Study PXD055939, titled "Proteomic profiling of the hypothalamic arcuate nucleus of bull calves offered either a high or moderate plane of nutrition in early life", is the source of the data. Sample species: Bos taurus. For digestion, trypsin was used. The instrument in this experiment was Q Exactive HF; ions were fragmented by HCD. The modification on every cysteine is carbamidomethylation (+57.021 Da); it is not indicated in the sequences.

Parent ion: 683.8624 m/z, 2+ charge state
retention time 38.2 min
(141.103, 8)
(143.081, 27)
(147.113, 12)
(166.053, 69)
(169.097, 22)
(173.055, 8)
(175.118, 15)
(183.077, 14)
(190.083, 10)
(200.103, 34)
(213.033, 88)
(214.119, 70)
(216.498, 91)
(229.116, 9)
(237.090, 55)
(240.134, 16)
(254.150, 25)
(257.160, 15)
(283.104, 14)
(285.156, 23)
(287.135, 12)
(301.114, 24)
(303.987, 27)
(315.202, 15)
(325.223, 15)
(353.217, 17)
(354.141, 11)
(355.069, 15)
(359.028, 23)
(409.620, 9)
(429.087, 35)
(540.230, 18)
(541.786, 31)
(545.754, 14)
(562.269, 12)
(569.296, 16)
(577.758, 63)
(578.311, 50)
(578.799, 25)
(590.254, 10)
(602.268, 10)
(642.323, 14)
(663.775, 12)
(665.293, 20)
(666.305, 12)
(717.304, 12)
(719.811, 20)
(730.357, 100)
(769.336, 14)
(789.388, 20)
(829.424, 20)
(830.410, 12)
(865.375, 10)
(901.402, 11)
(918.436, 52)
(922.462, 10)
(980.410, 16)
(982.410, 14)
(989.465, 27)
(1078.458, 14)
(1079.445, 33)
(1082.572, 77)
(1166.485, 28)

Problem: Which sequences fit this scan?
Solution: AAAAPGVVPAPCASK [99%]

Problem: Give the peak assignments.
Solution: y1 = 147.113, y5 = 562.269, y7 = 730.357, y8 = 829.424, y11 = 1082.572, y11++ = 541.786, b2 = 143.081, b3 = 214.119, b4 = 285.156, a4 = 257.160, int AAP = 240.134, int PGV = 254.150, int PGVV = 353.217

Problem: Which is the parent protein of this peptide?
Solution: Copine-7 (CPNE7, F1MZS0), residues 9 to 23.

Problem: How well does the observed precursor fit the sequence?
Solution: That is an error of +2.0 ppm, since the calculated m/z is 683.8610.

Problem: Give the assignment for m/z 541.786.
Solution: You are looking at y11++ at m/z 541.786, which corresponds to the last 11 residues (PGVVPAPCASK), charge 2+.

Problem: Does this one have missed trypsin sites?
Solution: No site was missed.